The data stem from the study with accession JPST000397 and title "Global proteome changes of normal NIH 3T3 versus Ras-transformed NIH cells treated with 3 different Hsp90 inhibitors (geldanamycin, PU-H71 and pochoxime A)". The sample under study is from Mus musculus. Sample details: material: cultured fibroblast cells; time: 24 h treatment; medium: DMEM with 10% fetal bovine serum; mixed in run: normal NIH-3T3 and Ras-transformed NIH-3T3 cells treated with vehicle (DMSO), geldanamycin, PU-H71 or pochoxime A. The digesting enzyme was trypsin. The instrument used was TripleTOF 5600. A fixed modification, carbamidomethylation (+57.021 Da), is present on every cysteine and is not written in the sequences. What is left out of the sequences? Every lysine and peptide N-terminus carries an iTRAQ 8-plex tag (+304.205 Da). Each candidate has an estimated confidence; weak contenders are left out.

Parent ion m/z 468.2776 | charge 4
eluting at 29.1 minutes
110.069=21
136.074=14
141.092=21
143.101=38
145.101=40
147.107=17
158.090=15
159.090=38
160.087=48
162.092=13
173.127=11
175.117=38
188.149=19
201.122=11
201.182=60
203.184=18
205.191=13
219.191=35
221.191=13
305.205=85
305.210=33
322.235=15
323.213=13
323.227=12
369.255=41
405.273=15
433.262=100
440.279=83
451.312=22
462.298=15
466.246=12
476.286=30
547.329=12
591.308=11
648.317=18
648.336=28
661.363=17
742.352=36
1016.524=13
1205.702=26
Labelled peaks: y1-NH3+ (158.090), imm W (159.090), y1+ (175.117), intact tag (305.210), b1++ (369.255), b2++ (462.298), y4+ (476.286), y5+ (591.308), y6+ (648.336)
Best candidate: KWVTVGDTSLR
Estimated probability: 0.99
Modified residues: only the fixed ones | Molecular formula: C70[13C]14H140N22[15N]2O23 | Monoisotopic mass: 1869.0934 Da | Bond coverage: 6 of 10 | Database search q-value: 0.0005 | Order taken from the database: V3-V5, T8-L10